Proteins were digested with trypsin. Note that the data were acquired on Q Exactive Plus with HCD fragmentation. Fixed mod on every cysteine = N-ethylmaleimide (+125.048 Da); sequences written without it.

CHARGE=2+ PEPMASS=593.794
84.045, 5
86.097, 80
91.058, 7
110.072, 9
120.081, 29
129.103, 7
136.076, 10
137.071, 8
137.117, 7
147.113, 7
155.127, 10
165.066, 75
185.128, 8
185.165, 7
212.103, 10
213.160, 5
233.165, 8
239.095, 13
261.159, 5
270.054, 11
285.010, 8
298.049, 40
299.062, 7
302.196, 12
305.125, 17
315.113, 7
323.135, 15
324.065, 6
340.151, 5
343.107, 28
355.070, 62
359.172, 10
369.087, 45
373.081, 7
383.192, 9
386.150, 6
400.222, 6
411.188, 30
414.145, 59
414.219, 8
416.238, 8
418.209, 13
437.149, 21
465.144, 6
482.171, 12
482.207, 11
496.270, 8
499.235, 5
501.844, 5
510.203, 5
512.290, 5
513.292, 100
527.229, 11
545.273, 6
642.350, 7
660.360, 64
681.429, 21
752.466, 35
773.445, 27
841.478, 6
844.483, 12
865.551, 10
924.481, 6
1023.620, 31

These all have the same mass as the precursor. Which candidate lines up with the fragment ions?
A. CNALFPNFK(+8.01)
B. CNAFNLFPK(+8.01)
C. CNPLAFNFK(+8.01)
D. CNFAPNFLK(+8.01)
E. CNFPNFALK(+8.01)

Candidate A.

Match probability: 0.99
Ion assignments: 86.10 Imm-L/I, 120.08 Imm-F, 137.12 y(1)-18, 155.13 y(1), 185.13 AL internal, 212.10 PN internal, 233.17 LF-28 internal, 261.16 LF internal, 302.20 y(2), 315.11 a(2), 343.11 b(2), 359.17 FPN internal, 386.15 a(3), 414.15 b(3), 416.24 y(3), 496.27 y(4)-17, 499.24 a(4), 510.20 b(4)-17, 513.29 y(4), 527.23 b(4), 660.36 y(5), 773.45 y(6), 844.48 y(7)